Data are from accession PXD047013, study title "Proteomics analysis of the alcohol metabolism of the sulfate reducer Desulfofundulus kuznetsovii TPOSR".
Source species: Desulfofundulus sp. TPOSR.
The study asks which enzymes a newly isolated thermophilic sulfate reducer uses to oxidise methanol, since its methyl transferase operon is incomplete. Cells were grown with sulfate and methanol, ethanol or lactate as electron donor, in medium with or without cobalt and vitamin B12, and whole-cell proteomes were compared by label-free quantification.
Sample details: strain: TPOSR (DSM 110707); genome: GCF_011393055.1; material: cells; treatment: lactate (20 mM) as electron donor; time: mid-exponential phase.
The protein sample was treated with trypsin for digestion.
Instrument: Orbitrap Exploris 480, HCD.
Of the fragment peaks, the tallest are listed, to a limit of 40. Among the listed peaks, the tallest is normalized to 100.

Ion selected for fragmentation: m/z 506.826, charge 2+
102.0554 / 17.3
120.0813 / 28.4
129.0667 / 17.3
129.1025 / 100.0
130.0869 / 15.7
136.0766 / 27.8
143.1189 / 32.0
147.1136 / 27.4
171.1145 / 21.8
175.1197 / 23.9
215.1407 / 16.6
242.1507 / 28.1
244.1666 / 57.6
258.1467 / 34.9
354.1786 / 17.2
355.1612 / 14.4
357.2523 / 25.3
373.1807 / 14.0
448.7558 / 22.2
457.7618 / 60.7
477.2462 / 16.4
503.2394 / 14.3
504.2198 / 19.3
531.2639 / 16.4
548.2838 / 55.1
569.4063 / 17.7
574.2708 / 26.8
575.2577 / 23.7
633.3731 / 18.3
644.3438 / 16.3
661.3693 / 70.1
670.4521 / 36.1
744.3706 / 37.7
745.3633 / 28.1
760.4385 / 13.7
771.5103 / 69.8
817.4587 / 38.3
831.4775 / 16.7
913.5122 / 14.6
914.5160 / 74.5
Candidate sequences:
1. AGITTVILPK: almost certain
Share of listed intensity explained: 32%
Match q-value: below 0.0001
Protein: Lon protease (lon, A0A1M6FKV4)
Position in protein: 726-735
Observed mass: 1011.637 Da
Stretches of unproven order: A1-G2, V6-I7
Assignments:
147.1136,y1
244.1666,y2
357.2523,y3
569.4063,y5
670.4521,y6
771.5103,y7
129.0667,b2
242.1507,b3
129.1025,y1-H2O
130.0869,y1-NH3